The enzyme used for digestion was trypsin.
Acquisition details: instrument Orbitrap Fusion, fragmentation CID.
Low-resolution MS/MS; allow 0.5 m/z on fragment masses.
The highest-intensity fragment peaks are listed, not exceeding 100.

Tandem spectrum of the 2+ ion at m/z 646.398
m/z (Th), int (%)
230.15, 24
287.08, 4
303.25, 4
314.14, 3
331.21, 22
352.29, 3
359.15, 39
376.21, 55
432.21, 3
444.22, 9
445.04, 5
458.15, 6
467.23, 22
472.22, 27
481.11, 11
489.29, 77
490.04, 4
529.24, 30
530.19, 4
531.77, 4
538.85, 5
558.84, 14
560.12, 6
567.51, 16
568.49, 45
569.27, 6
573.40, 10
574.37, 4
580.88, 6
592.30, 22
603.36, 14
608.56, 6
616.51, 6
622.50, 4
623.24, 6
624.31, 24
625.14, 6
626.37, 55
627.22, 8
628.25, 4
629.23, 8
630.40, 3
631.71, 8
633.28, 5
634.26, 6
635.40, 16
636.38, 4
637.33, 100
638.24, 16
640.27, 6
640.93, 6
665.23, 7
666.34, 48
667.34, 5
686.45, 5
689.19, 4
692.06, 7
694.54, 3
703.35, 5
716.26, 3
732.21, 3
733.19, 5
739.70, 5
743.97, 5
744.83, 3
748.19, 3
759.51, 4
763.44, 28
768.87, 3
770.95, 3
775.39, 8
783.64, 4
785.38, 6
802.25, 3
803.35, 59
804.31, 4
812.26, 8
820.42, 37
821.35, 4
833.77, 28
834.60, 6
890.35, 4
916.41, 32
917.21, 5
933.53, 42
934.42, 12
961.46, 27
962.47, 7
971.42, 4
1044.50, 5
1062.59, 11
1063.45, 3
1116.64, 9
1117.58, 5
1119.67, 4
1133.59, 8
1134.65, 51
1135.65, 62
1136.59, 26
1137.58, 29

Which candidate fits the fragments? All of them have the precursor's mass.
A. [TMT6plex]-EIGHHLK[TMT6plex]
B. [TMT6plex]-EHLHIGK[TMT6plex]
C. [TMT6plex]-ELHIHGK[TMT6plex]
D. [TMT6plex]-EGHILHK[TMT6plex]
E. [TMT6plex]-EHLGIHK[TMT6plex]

A, [TMT6plex]-EIGHHLK[TMT6plex].

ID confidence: 99%
Peak annotations: 331.21 is a1, 359.15 is b1, 376.21 is y1, 444.22 is a2, 467.23 is y6²⁺, 472.22 is b2, 489.29 is y2, 529.24 is b3, 530.19 is b3 isotope, 626.37 is y3, 627.22 is y3 isotope, 637.33 is precursor-H2O²⁺, 666.34 is b4, 667.34 is b4 isotope, 763.44 is y4, 775.39 is a5, 785.38 is b5-H2O, 803.35 is b5, 804.31 is b5 isotope, 820.42 is y5, 821.35 is y5 isotope, 916.41 is b6, 933.53 is y6, 934.42 is y6 isotope